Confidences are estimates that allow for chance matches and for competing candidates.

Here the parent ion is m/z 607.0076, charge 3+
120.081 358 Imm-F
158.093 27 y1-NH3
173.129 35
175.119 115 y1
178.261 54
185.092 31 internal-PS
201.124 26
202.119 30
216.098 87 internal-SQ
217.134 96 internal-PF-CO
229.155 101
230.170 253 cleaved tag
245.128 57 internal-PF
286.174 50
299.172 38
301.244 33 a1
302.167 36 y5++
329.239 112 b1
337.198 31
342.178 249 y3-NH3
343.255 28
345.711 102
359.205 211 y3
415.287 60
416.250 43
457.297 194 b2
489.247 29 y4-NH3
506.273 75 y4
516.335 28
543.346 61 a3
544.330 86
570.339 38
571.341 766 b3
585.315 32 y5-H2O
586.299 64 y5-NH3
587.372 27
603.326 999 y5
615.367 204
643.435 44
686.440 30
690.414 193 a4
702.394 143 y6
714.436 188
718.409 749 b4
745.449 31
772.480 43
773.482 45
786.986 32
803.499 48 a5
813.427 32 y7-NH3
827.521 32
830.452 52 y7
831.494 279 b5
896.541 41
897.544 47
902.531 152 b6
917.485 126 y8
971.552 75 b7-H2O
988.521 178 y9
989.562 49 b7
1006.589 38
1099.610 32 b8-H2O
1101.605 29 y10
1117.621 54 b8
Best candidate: [TMT6plex]-VQNFLASQVPFPSR (99%)
Modified residues: a TMT 6/10/11-plex tag on the N-terminus; Formula: C81[13C]4H132N21[15N]O22; Error: +1.0 ppm; Explained intensity: 80%; Backbone bonds with an ion: 12 of 13

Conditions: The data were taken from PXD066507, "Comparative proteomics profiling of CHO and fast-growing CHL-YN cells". Derived from Cricetulus griseus. Sample details: tmt channels: CHO-K1-IgG cells, CHL-YN-IgG cells, lung tissue (triplicates); fraction: 24. The digesting enzyme was trypsin. Measured on Orbitrap Fusion Lumos (HCD).